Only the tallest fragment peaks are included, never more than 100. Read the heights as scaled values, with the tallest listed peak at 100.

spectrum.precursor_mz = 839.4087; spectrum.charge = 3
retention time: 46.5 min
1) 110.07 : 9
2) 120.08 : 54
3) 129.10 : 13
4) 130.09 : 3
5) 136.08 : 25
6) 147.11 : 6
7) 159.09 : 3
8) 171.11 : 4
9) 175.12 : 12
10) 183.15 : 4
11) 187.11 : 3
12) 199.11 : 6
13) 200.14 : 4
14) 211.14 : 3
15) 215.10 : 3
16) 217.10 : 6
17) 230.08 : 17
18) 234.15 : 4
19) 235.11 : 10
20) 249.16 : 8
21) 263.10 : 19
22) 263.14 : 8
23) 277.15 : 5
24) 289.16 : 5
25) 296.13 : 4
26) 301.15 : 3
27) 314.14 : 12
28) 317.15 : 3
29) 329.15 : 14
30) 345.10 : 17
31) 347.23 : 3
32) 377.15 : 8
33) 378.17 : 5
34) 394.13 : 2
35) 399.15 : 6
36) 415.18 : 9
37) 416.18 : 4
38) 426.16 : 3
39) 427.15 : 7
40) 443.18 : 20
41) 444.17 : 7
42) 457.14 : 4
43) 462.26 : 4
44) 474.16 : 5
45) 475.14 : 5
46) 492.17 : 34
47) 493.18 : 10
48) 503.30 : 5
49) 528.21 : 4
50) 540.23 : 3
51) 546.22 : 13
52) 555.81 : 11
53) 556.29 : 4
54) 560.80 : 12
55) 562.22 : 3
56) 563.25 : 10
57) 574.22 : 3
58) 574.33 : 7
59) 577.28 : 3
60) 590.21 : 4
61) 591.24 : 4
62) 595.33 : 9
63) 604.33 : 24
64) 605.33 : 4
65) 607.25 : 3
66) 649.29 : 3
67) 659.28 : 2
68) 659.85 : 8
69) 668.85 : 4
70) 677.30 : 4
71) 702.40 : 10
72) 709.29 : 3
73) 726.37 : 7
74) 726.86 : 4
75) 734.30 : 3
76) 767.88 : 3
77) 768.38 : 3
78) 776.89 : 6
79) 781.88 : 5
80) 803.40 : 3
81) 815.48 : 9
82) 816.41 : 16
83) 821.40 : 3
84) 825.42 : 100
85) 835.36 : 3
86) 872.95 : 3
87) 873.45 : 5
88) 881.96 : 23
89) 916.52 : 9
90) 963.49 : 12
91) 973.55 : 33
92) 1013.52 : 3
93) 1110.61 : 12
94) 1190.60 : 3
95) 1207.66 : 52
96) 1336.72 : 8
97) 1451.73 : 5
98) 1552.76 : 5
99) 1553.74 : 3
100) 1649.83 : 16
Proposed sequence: FDNDVYLPTDEPHGTIQATLNR 99%
Modifications: none | Molecular formula: C110H166N30O38 | Backbone bonds with an ion: 19 of 21 | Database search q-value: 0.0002 | Order not fixed by the main ion series: F1-D2, T19-L20
Peak labels:
175.12	y1
289.16	y2
503.30	y4
574.33	y5
702.40	y6
815.48	y7
916.52	y8
973.55	y9
1110.61	y10
555.81	y10 2+
1207.66	y11
604.33	y11 2+
1336.72	y12
668.85	y12 2+
1451.73	y13
726.37	y13 2+
1552.76	y14
776.89	y14 2+
1649.83	y15
825.42	y15 2+
881.96	y16 2+
963.49	y17 2+
263.10	b2
377.15	b3
492.17	b4
591.24	b5
595.33	y11-H2O 2+
659.85	y12-H2O 2+
767.88	y14-H2O 2+
768.38	y14-NH3 2+
816.41	y15-H2O 2+
872.95	y16-H2O 2+
873.45	y16-NH3 2+
474.16	b4-H2O
475.14	b4-NH3
574.22	b5-NH3
563.25	a5
171.11	int. PT-CO
183.15	int. LP-CO
187.11	int. DV-CO
199.11	int. PT
211.14	int. LP
215.10	int. DV
230.08	int. DN
249.16	int. YL-CO
263.14	int. VY
277.15	int. YL
296.13	int. PTD-H2O
301.15	int. QAT
314.14	int. PTD
329.15	int. NDV
345.10	int. DND
378.17	int. DVY
443.18	int. PTDE
444.17	int. DNDV
540.23	int. PTDEP
677.30	int. PTDEPH
110.07	imm H
120.08	imm F
136.08	imm Y

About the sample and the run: Digestion of the proteins employed trypsin. Method used for fragmentation: HCD.